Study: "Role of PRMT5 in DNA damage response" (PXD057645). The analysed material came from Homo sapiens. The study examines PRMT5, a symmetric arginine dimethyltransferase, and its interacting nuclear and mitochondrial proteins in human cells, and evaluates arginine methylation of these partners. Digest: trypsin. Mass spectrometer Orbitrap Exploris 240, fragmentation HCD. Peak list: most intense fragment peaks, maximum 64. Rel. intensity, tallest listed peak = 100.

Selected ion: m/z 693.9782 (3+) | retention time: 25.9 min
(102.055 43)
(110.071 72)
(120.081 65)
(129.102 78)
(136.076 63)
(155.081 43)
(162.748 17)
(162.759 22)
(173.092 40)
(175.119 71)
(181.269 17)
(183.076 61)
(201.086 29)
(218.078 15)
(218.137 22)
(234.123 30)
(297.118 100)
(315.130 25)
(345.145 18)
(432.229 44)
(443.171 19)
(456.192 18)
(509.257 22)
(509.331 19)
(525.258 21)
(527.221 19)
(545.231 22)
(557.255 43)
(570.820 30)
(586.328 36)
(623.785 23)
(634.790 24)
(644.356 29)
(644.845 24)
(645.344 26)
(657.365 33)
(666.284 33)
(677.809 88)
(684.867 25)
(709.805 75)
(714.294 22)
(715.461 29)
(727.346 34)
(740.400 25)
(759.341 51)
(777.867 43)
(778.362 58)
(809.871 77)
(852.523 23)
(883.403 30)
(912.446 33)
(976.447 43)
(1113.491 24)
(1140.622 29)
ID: EANFTVSSMHGDM[Oxidation]PQKER
Confidence: 99%
Runners-up: none in contention
Theoretical neutral mass: 2078.9150 Da
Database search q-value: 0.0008
Residues whose order the peaks leave open: E1-A2, S8-M9, G11-M13, P14-E17
Fragment annotation:
297.12  b3-18
677.81  y12-64^2
809.87  y14^2
709.81  y12^2
110.07  imm. H
175.12  y1
120.08  imm. F
183.08  b2-18
778.36  y14-64^2 iso1
759.34  y13^2
102.06  a1
976.45  y8
557.26  y9^2
777.87  y14-64^2
173.09  a2
727.35  y13-64^2
666.28  y11^2
657.37  y5
912.45  y8-64
883.40  y15^2
201.09  b2
740.40  y6-64
315.13  b3
1113.49  y9
545.23  b5-18
525.26  y9-64^2
443.17  int(SSMH)